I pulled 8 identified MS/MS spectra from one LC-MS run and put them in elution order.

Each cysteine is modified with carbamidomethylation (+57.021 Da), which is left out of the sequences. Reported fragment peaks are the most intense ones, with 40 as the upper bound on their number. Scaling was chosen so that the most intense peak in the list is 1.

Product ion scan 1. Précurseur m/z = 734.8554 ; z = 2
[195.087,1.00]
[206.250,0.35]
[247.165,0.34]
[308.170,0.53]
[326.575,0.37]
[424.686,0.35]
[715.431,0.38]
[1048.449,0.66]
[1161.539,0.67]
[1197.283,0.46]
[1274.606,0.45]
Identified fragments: {"b2": 195.087, "b3": 308.170, "y8": 1048.449, "y9": 1161.539, "y10": 1274.606}
First choice: GHLIEEEENDKR
Conf.: 90%
Error: +0.6 ppm; Cleavages seen: 3 of 11

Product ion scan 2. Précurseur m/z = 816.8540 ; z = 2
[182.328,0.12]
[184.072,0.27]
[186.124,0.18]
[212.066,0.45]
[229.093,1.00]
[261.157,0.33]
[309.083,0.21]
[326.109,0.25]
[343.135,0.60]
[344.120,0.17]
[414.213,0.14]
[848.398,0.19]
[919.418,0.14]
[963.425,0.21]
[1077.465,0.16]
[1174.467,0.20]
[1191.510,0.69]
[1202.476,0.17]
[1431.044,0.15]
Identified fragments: {"b2-NH3": 212.066, "b2": 229.093, "y2": 261.157, "b3-NH3": 326.109, "b3": 343.135, "internal NND": 344.120, "y7": 848.398, "y8": 963.425, "y9": 1077.465, "y10": 1191.510}
First choice: NNNVNNDMNNDINK
Conf.: 99%
Error: -1.4 ppm; Cleavages seen: 7 of 13

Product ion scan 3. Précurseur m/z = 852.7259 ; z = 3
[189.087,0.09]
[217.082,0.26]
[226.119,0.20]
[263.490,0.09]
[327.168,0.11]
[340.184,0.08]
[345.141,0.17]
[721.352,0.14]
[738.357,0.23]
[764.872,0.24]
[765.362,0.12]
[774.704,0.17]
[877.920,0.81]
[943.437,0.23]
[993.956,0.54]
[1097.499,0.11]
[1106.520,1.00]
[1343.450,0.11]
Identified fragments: {"a2": 189.087, "b2": 217.082, "internal QP": 226.119, "internal PQT": 327.168, "b3": 345.141, "y13++": 721.352, "y14++": 764.872, "y16++": 877.920, "y17++": 943.437, "y18++": 993.956, "y20++": 1106.520}
First choice: SEQPQTMPESPRPEGTSTESQPR
Conf.: 90%
Error: +0.0 ppm; Cleavages seen: 7 of 22

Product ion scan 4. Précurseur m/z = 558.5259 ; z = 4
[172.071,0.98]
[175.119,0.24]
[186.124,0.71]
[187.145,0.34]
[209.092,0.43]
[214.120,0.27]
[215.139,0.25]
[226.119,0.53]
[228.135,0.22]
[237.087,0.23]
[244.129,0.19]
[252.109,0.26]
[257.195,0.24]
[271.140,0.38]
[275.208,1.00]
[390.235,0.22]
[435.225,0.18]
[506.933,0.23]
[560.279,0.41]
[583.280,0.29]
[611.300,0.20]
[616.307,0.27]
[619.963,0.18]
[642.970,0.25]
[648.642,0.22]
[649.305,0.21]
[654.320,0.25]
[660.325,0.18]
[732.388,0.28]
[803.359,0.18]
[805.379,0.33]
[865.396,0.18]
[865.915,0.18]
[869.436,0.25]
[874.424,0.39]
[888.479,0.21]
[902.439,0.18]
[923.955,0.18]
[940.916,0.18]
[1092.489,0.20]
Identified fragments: {"b2": 172.071, "internal VN-CO": 186.124, "internal VN": 214.120, "internal NL": 228.135, "y4-H2O++": 244.129, "internal HN": 252.109, "y2-H2O": 257.195, "b3": 271.140, "y2": 275.208, "y3": 390.235, "y7++": 435.225, "y15+++": 583.280, "y16+++": 616.307, "y17+++": 654.320, "y6": 732.388, "y15-NH3++": 865.915, "y15++": 874.424, "y16++": 923.955}
First choice: NGVNVDDHNLNGLHNLDDKK
Conf.: 90%
Error: +0.8 ppm; Cleavages seen: 8 of 19

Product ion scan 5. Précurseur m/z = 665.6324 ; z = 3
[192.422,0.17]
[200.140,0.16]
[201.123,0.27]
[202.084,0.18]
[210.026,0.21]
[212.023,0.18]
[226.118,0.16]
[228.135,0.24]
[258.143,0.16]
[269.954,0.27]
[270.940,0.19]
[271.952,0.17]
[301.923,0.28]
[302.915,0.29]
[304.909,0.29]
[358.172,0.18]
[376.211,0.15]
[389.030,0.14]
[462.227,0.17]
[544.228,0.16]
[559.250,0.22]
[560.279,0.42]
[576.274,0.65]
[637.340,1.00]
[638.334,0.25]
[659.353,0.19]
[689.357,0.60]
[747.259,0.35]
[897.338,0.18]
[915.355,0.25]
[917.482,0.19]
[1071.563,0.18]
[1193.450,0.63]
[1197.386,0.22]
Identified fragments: {"y3-NH3": 358.172, "y4": 462.227, "y5-NH3": 559.250, "y5": 576.274, "y6": 689.357, "b8-H2O": 897.338, "b8": 915.355, "y8": 917.482, "b10": 1193.450}
First choice: SDMIHDDTYDIINSNNK
Conf.: 90%
Error: +3.3 ppm; Cleavages seen: 6 of 16

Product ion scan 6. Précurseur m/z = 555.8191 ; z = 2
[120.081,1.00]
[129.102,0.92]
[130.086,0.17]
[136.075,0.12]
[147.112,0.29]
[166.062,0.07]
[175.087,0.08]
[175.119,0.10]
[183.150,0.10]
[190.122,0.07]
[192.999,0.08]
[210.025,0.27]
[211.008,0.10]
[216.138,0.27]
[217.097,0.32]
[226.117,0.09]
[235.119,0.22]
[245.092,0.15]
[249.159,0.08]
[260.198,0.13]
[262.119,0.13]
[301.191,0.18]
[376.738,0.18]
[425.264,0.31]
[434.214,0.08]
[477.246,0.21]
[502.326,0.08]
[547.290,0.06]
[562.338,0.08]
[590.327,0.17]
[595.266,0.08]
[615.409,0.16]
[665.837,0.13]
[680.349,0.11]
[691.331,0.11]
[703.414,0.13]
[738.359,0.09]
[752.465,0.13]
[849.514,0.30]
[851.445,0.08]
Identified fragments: {"imm. F": 120.081, "y1-H2O": 129.102, "y1-NH3": 130.086, "y1": 147.112, "internal PH": 235.119, "b2-NH3": 245.092, "y2": 260.198, "b2": 262.119, "y6++": 376.738, "y7++": 425.264, "internal PHLE": 477.246, "y4": 502.326, "internal PHLEI": 590.327, "y5": 615.409, "internal PHLEII": 703.414, "b6": 738.359, "y6": 752.465, "y7": 849.514, "b7": 851.445}
First choice: FNPHLEIIK
Conf.: 99%
Error: +0.3 ppm; Cleavages seen: 7 of 8

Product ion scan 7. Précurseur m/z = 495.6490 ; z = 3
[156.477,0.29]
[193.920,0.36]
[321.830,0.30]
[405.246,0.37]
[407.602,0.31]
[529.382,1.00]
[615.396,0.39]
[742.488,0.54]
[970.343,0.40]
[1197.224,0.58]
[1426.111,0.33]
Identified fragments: {"b3": 405.246, "y4": 529.382, "b5": 615.396, "y6": 742.488}
First choice: KIYPLQNVLIRK
Conf.: 90%
Error: +0.9 ppm; Cleavages seen: 4 of 11

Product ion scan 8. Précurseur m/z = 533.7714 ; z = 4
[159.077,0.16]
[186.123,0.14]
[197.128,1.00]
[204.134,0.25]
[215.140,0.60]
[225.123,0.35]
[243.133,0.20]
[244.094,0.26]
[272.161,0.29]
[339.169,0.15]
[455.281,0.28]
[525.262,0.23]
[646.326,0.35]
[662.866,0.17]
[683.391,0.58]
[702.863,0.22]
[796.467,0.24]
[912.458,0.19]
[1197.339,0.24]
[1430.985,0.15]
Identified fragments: {"y2-H2O": 186.123, "y2": 204.134, "a2": 215.140, "b2-H2O": 225.123, "b2": 243.133, "y9++": 525.262, "y11++": 646.326, "y12++": 702.863, "y8": 912.458}
First choice: ELEINEILEHHDVNKDGK
Conf.: 90%
Error: +0.9 ppm; Cleavages seen: 6 of 17

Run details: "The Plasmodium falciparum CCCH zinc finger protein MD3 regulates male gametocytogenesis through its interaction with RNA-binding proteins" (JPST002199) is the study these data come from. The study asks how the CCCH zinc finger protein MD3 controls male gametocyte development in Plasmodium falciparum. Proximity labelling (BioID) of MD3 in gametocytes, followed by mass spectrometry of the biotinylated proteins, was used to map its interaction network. Sample conditions: organism: Plasmodium falciparum. Protease for the digest: trypsin. Precursors were fragmented using HCD.